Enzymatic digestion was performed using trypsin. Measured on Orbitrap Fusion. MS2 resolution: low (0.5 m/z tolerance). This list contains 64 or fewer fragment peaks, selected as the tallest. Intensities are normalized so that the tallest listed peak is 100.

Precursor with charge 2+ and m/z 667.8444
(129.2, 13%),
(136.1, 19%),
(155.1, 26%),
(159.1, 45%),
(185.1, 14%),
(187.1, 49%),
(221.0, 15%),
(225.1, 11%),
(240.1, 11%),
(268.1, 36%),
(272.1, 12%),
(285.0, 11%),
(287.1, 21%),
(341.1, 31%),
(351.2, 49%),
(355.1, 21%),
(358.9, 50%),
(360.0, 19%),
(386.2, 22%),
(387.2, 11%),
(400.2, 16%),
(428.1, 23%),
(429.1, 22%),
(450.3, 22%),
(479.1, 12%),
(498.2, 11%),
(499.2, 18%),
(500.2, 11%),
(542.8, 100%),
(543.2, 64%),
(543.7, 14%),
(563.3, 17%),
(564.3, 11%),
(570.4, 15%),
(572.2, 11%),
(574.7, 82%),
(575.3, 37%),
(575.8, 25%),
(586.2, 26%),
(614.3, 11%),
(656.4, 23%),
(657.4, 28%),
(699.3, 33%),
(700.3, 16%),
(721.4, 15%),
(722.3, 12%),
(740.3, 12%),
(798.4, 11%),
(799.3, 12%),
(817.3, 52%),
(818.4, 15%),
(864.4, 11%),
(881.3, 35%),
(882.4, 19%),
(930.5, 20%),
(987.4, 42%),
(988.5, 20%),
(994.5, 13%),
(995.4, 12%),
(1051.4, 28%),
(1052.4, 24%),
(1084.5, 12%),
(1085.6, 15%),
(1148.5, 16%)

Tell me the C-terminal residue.
K (lysine).

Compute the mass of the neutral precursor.
By the relation M = (m/z − 1.00728) × 2, M is 1333.674 Da.

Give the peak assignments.
351.2 = y3+ +GM(+15.99)K, 450.3 = y4+ +V, 563.3 = y5+ +L, 721.4 = y7+ +SA, 881.3 = y8+ +C(+57.02), 994.5 = y9+ +L, 1051.4 = y10+ +G, 1148.5 = y11+ +P, 574.7 = y11++, 187.1 = b2+ +SV, 341.1 = b4+ +PG, 614.3 = b6+ +LC(+57.02), 864.4 = y8-NH3+, 159.1 = a2+, 882.4 = y8+ 13C

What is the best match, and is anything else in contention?
SVPGLC(+57.02)SALVGM(+15.99)K (near certain, 99%)

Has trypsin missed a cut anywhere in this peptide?
None.

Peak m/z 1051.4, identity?
The ion y10+ accounts for m/z 1051.4: the last 10 residues (GLCSALVGMK), charge 1+.